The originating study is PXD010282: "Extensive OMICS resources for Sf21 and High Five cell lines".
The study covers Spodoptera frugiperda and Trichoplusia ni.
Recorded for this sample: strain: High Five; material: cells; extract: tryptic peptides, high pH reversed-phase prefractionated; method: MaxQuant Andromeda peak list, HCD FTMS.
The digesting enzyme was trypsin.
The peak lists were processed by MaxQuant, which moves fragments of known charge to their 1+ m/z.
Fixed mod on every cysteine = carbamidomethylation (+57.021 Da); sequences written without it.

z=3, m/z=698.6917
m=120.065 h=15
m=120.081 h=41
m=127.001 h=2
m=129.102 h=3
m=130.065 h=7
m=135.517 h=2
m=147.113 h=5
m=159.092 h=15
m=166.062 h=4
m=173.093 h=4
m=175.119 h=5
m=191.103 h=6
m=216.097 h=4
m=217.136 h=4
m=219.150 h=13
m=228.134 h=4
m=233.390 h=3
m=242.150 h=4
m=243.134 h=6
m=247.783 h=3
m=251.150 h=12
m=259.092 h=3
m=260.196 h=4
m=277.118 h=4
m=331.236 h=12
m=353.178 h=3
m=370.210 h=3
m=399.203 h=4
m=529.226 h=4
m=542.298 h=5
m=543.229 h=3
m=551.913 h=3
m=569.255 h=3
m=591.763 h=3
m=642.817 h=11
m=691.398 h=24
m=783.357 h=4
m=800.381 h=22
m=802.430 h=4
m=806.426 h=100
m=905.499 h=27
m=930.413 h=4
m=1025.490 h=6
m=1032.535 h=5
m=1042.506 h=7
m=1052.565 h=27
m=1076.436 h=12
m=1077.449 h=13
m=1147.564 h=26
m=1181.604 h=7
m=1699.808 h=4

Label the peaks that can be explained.
120.08  F immonium
129.10  y1-H2O
147.11  y1
216.10  int(SQ)
228.13  b2
243.13  int(EI)
259.09  int(EE)
260.20  y2
277.12  int(EF)
331.24  y3
542.30  b5
691.40  y7
783.36  b7-NH3
800.38  b7
806.43  y8
905.50  y9
1025.49  b9-NH3
1042.51  b9
1052.57  y10
1181.60  y11

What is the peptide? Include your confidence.
LNSQVEEIEFVDSSSVALK, probability 99%

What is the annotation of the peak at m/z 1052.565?
What appears at m/z 1052.565 is y10, namely the last 10 residues (FVDSSSVALK), charge 1+.

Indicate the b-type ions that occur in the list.
b2, b5, b7 and b9.

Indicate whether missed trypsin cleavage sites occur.
There are none.